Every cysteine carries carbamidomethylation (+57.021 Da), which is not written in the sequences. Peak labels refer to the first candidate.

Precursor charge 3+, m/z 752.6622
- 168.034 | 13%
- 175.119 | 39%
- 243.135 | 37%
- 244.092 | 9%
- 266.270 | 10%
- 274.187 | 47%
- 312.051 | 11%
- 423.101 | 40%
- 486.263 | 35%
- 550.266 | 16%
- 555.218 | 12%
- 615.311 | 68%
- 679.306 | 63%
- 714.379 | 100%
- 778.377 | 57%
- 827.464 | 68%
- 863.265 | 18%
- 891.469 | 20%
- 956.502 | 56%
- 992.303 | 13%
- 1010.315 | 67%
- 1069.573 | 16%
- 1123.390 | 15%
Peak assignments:
175.119: y1 +R
274.187: y2 +V
550.266: y4 +M[Oxidation]E
679.306: y5 +E
778.377: y6 +V
891.469: y7 +L
423.101: b3 +CDM[Oxidation]
1010.315: b8
1123.390: b9 +L
615.311: y5-CH4SO
714.379: y6-CH4SO
827.464: y7-CH4SO
956.502: y8-CH4SO
863.265: b7-H2O
992.303: b8-H2O
243.135: internal EL
Candidate: CDM[Oxidation]VDDEELLELVEM[Oxidation]EVR
Confidence: confident
Intensity explained: 87%; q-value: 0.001; Source protein: Elongation factor Tu (tuf, P33166)

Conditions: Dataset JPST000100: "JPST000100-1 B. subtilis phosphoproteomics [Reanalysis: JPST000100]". Organism: Bacillus subtilis. Conditions of this sample: extract: phosphopeptide enrichment. The protease here was trypsin. The experiment used TripleTOF 5600 as its mass spectrometer.